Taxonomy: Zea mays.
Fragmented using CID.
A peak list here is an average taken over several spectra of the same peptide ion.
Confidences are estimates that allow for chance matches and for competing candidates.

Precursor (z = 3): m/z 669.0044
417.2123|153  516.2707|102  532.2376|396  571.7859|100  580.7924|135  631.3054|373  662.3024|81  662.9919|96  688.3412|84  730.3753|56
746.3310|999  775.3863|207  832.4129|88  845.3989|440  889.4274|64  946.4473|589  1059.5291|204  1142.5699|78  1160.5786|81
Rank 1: TDKPYGIGGGLTVDVDANGR
ID confidence: 99%
Mods: none
Chemical formula: C85H137N25O31
Calculated monoisotopic mass: 2003.9912 Da
Matched intensity: 94%
What each peak is:
- y7, 746.3310
- b10, 946.4473
- y8, 845.3989
- y5, 532.2376
- y6, 631.3054
- b7, 775.3863
- b11, 1059.5291
- y4, 417.2123
- b12^2, 580.7924
- b12-H2O^2, 571.7859
- parent-H2O^3, 662.9919
- b8, 832.4129
- b6, 662.3024
- b12, 1160.5786
- b12-H2O, 1142.5699
- b9, 889.4274